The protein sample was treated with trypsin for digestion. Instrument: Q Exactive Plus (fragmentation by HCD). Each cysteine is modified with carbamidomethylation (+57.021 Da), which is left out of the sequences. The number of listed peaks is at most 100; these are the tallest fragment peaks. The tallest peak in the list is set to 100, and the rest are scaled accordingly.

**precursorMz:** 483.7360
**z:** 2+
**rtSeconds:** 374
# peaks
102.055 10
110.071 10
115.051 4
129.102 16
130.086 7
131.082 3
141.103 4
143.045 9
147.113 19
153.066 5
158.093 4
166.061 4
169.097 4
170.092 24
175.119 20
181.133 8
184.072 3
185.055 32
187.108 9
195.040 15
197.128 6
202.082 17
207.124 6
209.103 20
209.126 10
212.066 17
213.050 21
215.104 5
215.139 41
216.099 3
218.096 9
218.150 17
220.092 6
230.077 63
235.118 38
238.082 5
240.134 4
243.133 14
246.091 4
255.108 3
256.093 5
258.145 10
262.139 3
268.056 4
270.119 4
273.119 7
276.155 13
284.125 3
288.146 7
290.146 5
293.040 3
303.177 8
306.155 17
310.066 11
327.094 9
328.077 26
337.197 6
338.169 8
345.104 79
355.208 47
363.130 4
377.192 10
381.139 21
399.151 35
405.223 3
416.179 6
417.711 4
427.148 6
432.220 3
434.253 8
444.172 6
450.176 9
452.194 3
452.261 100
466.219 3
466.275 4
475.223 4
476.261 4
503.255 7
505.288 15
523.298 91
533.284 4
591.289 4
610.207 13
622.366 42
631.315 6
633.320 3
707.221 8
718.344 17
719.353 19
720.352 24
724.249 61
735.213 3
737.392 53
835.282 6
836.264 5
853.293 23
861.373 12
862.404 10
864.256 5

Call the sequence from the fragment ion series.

The neutral mass of the precursor (m/z 483.7360, 2+) is 965.457 Da.

The y series goes from the C-terminus, and its starting value is water plus a proton (19.018):
y1 147.113: +128.095 = K
y2 218.150: +71.037 = A
y3 355.208: +137.058 = H
y4 452.261: +97.053 = P
y5 523.298: +71.037 = A
y6 622.366: +99.068 = V
y7 737.392: +115.026 = D
From the final y ion to the whole peptide (MH+): 229.07 = perhaps D + N (order unknown)

b ladder as read from the N-terminus, with a proton (1.007) as the base:
b2 230.077: +229.070 = perhaps D + N (order unknown)
b3 345.104: +115.027 = D
b4 444.172: +99.068 = V

That gives <229.070>DVAPHAK; these steps do not settle the rest.

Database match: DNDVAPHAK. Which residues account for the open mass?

229.070 = DN (calculated 229.070)
The peptide's calculated mass is 965.457 Da.

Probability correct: 99%
Ions assigned: 110.071 imm H, 129.102 y1-H2O+, 130.086 y1-NH3+, 141.103 internal AP-CO, 147.113 y1+, 169.097 internal AP, 187.108 internal DV-CO, 202.082 a2+, 207.124 internal PH-CO, 209.103 internal HA, 212.066 b2-H2O+, 213.050 b2-NH3+, 215.104 internal DV, 218.150 y2+, 230.077 b2+, 235.118 internal PH, 303.177 y6-NH3++, 306.155 internal APH, 327.094 b3-H2O+, 328.077 b3-NH3+, 337.197 y3-H2O+, 345.104 b3+, 355.208 y3+, 377.192 internal APHA, 405.223 internal VAPH, 416.179 a4+, 417.711 y8-NH3++, 427.148 b4-NH3+, 434.253 y4-H2O+, 444.172 b4+, 452.261 y4+, 475.223 p-NH3++, 523.298 y5+, 622.366 y6+, 737.392 y7+
Likely also present: LENCCDR, 2+, precursor 483.69. Ions: 175.119 y1+, 243.133 b2+, 290.146 y2+, 450.176 y3+, 610.207 y4+, 724.249 y5+, 853.293 y6+